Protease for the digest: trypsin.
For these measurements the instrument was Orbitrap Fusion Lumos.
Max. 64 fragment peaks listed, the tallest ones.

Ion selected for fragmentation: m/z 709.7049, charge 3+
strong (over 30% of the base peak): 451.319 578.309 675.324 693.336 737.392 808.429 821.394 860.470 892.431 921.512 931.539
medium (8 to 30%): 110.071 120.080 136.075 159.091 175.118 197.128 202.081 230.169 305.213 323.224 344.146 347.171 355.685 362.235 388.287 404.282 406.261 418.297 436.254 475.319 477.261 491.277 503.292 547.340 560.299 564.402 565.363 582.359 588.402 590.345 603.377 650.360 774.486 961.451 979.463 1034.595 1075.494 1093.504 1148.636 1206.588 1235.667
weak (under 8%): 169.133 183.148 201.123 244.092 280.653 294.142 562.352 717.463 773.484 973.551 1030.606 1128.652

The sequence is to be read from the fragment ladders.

The neutral mass calculated from the precursor m/z 709.7049 and charge 3+ is 2126.093 Da.

y fragments, read from the C-terminus, starting with one water and one proton (19.018):
y1 175.118: +156.100 = R
y? 503.292: +328.174 = a gap that this step does not resolve
y? 650.360: +147.068 = F
y? 737.392: +87.032 = S
y? 808.429: +71.037 = A
y? 921.512: +113.083 = L/I
y? 1034.595: +113.083 = L/I
y? 1148.636: +114.041 = N
y? 1235.667: +87.031 = S
How far from the last y ion to MH+? 891.43 = a gap that this step does not resolve

The b series goes from the N-terminus, and its starting value is a proton (1.007):
b1 362.235: +361.228 = G with the terminal +304.21
b2 477.261: +115.026 = D
b3 578.309: +101.048 = T
b4 693.336: +115.027 = D
b5 821.394: +128.058 = Q
b6 892.431: +71.037 = A
b7 979.463: +87.032 = S
b8 1093.504: +114.041 = N
b9 1206.588: +113.084 = L/I

That gives [TMTpro]-GDTDQASNLLASF<gap 328.174>R; these steps do not settle the rest. L stands for leucine or isoleucine, which have the same mass.

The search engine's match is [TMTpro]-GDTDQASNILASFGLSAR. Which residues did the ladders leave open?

The gap of 328.174 is GLSA, calculated 328.175.
Its calculated mass is 2126.093 Da, and the precursor gives 2126.093.

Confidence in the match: firm
Fragment ions:
120.080	imm(F)
175.118	y1
201.123	internal LS
202.081	internal SN
244.092	internal DQ
305.213	tag ion
362.235	b1
477.261	b2
503.292	y5
560.299	b3-H2O
578.309	b3
650.360	y6
675.324	b4-H2O
693.336	b4
737.392	y7
808.429	y8
821.394	b5
892.431	b6
921.512	y9
961.451	b7-H2O
979.463	b7
1034.595	y10
1075.494	b8-H2O
1093.504	b8
1148.636	y11
1206.588	b9
1235.667	y12